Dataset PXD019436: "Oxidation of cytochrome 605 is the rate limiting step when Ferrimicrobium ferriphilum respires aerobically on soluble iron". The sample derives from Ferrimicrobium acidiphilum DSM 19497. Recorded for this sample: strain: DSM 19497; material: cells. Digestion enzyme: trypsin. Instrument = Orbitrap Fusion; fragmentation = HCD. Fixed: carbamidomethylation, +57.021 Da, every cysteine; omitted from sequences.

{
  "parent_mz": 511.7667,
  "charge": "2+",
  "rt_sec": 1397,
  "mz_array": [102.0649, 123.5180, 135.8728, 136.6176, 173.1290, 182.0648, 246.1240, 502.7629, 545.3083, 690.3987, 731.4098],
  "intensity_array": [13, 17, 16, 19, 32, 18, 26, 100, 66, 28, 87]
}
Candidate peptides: {"QYSVALGER": "90%"}
PTMs: none
Monoisotopic mass: 1021.5193 Da
Explained intensity: 60%
Cleavages seen: 2 of 8
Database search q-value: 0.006
Protein match: Cell shape-determining protein MreB (mreB1, A0A0D8FY42)
Organism: Ferrimicrobium acidiphilum
Order not fixed by the main ion series: Q1-Y2, S3-V4, A5-R9
Fragment matches: y5 = 545.31; y7 = 731.41; precursor-H2O(2+) = 502.76